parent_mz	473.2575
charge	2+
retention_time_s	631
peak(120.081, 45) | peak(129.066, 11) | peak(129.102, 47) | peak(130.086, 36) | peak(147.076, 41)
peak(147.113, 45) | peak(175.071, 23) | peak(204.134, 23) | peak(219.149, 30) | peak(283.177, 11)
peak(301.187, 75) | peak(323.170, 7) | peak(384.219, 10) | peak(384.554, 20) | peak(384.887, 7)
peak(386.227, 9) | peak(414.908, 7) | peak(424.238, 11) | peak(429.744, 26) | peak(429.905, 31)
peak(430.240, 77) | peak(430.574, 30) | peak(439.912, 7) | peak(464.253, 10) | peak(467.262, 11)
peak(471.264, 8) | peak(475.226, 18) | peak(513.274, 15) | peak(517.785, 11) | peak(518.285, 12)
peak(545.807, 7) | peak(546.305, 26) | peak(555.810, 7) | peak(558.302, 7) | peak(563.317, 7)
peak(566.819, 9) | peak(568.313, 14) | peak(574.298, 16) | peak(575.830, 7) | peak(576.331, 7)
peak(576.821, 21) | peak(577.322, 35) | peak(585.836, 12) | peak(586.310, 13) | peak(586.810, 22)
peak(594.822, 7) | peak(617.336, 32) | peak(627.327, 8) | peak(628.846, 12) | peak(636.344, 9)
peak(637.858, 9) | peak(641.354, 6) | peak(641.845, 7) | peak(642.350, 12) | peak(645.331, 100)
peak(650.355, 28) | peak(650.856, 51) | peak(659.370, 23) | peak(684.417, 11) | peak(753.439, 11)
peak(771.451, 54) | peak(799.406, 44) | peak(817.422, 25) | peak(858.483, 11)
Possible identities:
#1 SSSGRVAPGK | 99%
Mods: none; Error: -3.7 ppm; Share of listed intensity explained: 48%; Backbone bonds with an ion: 8 of 9; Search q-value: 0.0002; Neutral mass: 944.500 Da; Order not shown by the fragments: G4-R5
Explained peaks: {"129.102": "y1-H2O+", "130.086": "y1-NH3+", "147.076": "a2+", "147.113": "y1+", "175.071": "b2+", "204.134": "y2+", "283.177": "y3-H2O+", "301.187": "y3+", "323.170": "b7++", "386.227": "y8++", "429.744": "y9++", "464.253": "precursor-H2O++", "475.226": "b5+", "574.298": "b6+", "617.336": "a7+", "627.327": "b7-H2O+", "645.331": "b7+", "684.417": "y7+", "753.439": "y8-H2O+", "771.451": "y8+", "799.406": "b9+", "858.483": "y9+"}

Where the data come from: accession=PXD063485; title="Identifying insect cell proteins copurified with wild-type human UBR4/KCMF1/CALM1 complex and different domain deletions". In terms of species, the sample is from Trichoplusia ni. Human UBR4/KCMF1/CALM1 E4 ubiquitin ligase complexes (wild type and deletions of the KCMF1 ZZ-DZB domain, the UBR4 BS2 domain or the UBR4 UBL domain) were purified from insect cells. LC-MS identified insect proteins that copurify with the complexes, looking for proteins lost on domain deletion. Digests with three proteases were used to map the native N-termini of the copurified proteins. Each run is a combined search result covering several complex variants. Experimental condition: strain: High Five cells; material: purified recombinant human UBR4/KCMF1/CALM1 complex with copurified insect proteins; extract: HisTrap affinity and size-exclusion purification. The digestion used trypsin. Note that the data were acquired on Orbitrap Exploris 480 with HCD fragmentation.